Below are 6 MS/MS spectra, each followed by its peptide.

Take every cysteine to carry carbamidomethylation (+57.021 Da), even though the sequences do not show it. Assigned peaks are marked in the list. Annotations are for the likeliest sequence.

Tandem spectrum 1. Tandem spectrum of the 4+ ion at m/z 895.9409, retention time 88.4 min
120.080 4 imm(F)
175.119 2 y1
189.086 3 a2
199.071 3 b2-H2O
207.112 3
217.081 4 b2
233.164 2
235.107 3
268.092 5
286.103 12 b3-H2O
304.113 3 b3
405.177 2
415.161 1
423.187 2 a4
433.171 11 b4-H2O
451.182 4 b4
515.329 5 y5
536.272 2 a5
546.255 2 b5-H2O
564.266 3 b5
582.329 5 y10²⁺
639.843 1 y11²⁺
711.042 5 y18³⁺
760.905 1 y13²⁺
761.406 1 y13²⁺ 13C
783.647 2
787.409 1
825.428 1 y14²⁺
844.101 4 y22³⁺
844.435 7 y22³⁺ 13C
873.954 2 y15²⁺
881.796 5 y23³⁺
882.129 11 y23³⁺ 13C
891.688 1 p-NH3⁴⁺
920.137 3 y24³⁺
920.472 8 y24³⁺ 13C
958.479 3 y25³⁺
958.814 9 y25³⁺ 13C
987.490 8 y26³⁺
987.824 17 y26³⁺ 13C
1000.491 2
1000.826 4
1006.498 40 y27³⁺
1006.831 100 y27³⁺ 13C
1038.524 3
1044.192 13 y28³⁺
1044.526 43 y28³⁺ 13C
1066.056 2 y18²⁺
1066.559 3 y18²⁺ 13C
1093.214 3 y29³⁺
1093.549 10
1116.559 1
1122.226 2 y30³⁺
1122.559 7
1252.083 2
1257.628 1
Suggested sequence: DTSFLGSDDIGNIDVREPELEDLTRYDVGAIR (confidence 99%)
PTMs: none
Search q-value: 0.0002
Protein: E3 SUMO-protein ligase RanBP2 (RANBP2, P49792)
Residues: 397-428

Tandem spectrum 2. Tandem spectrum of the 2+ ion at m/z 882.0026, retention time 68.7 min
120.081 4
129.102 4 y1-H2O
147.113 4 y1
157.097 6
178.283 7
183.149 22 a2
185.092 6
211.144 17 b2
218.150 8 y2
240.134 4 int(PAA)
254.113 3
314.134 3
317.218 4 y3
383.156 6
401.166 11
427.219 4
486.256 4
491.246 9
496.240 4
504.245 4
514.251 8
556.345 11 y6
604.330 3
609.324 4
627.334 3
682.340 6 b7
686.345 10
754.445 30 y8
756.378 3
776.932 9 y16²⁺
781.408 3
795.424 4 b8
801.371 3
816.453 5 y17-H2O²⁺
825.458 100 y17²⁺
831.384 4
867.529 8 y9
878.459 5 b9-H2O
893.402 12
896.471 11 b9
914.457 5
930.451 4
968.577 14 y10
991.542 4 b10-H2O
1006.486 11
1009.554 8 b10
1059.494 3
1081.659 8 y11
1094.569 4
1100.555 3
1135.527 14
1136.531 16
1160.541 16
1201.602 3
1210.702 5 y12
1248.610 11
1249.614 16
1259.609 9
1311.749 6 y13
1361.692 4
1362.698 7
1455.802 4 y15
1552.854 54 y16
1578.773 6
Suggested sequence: LPPGSTELTLPTPAAVAK (confidence 99%)
PTMs: none
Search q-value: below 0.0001
Protein: Regulator of G-protein signaling 12 (RGS12, O14924)
Residues: 1222-1239

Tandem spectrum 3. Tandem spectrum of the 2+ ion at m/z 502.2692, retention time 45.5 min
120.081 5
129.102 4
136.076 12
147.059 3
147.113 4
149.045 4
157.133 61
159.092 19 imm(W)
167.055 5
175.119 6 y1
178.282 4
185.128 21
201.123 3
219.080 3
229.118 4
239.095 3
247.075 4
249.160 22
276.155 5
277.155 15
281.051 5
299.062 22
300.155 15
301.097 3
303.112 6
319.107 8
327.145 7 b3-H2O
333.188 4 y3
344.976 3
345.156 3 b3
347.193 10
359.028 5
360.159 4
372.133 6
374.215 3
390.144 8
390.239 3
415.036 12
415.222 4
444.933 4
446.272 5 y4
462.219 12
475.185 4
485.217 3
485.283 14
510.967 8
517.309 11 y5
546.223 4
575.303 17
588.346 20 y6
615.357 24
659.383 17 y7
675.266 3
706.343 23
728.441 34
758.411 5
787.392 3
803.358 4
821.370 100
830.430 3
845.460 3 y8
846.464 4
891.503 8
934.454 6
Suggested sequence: GTWAAALSAR (confidence 90%)
PTMs: none
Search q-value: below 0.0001
Protein: Rho guanine nucleotide exchange factor 40 (ARHGEF40, Q8TER5)
Residues: 1121-1130

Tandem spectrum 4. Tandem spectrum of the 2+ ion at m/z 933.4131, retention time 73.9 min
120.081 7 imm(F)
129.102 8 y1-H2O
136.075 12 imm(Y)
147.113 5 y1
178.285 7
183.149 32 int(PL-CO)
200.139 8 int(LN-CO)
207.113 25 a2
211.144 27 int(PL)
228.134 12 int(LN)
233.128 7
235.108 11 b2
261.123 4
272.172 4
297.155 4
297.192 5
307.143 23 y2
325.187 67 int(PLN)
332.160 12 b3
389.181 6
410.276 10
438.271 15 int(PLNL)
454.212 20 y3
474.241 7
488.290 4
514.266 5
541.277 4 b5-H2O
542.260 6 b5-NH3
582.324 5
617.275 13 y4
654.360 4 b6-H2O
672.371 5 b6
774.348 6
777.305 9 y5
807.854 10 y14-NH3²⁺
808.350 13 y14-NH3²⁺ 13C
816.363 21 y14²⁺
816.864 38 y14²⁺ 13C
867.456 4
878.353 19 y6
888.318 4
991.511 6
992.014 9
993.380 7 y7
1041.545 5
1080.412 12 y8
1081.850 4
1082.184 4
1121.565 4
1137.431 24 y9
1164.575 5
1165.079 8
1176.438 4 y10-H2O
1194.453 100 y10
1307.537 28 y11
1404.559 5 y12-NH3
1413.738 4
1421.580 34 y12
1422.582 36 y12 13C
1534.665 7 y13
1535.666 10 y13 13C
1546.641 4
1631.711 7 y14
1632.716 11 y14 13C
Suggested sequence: SFPLNLGGSDTCYFCK (confidence 99%)
PTMs: only the fixed ones
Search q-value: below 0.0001
Protein: [F-actin]-monooxygenase MICAL2 (MICAL2, O94851)
Residues: 991-1006

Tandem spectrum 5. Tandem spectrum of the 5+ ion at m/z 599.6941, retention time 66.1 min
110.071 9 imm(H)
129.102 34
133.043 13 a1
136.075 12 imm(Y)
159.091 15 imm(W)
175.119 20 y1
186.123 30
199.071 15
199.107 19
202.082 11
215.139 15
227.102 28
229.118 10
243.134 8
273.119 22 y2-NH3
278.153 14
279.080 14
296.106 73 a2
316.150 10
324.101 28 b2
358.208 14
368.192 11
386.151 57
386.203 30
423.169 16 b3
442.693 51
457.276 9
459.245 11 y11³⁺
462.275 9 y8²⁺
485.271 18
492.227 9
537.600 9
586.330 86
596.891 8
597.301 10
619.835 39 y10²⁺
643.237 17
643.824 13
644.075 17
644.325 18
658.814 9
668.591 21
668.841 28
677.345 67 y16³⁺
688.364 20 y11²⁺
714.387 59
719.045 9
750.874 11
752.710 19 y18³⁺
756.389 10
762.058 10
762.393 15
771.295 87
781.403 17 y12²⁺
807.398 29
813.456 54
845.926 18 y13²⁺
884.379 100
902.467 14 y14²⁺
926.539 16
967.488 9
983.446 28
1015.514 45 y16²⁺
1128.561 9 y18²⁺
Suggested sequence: CYVMGKPEPEIEWHWEGRPLLPDR (confidence 90%)
PTMs: only the fixed ones
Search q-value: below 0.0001
Protein: Obscurin-like protein 1 (OBSL1, O75147)
Residues: 267-290

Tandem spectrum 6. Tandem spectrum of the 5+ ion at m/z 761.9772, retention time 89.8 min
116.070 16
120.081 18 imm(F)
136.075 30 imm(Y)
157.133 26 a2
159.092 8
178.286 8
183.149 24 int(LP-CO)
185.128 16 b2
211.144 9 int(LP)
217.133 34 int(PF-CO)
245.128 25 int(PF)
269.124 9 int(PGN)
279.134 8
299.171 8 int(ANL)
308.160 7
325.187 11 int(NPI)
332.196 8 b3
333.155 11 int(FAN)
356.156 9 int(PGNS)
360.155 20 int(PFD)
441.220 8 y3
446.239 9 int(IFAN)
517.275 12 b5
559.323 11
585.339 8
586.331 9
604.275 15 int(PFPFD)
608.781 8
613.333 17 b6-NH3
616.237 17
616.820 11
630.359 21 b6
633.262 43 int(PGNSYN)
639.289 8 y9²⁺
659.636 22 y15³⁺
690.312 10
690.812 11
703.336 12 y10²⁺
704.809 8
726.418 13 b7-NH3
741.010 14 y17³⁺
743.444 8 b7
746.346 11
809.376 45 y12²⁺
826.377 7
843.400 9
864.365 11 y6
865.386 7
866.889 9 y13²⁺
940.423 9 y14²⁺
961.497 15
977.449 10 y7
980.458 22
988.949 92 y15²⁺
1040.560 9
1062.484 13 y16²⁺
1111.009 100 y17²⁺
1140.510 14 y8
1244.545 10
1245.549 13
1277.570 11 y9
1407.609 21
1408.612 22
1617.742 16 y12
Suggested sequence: AIFANLLPGNSYNPIPFPFDPDKHYLMYEHER (confidence 99%)
PTMs: none
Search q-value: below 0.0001
Protein: 1-phosphatidylinositol 3-phosphate 5-kinase (PIKFYVE, Q9Y2I7)
Residues: 1626-1657

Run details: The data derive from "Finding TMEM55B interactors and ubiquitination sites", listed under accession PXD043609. The biological material was derived from Homo sapiens. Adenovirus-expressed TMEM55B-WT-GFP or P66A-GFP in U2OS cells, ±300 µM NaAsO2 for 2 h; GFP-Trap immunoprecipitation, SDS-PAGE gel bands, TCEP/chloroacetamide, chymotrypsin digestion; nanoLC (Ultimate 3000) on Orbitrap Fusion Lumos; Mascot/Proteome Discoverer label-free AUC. How were the spectra acquired? On Orbitrap Fusion Lumos, using HCD.